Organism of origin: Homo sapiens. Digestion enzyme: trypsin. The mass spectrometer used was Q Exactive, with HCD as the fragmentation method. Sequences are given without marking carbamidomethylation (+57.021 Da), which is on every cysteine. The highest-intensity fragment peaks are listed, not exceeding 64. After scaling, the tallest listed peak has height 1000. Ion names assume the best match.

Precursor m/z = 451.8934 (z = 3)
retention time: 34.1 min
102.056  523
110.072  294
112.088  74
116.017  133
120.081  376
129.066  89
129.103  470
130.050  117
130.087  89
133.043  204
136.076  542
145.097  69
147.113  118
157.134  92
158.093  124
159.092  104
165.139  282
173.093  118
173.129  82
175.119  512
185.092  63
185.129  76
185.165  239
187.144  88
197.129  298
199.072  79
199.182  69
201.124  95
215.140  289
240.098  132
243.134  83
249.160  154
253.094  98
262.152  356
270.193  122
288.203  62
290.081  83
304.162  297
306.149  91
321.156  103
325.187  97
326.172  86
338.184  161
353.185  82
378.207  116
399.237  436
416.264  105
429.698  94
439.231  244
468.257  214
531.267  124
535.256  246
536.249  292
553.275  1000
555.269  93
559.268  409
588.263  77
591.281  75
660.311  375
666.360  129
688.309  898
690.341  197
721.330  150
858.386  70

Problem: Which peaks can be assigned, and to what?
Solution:
175.12  y1
338.18  y2
439.23  y3
553.28  y4
666.36  y5
270.19  b2
399.24  b3
559.27  b4
688.31  b5
158.09  y1-NH3
321.16  y2-NH3
536.25  y4-NH3
660.31  a5
102.06  imm. E
112.09  imm. R-NH3
133.04  imm. C(cam)
136.08  imm. Y

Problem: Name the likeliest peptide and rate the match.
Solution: RLECEINTYR (confident, 99%)

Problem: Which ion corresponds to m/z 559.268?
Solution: At m/z 559.268: b4, corresponding to the first 4 residues (RLEC), charge 1+.

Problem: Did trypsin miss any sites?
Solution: Uncut after R1; total 1.

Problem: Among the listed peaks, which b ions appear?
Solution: b2, b3, b4 and b5.

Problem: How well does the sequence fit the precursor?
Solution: A theoretical m/z of 451.8908 puts the error at +5.7 ppm.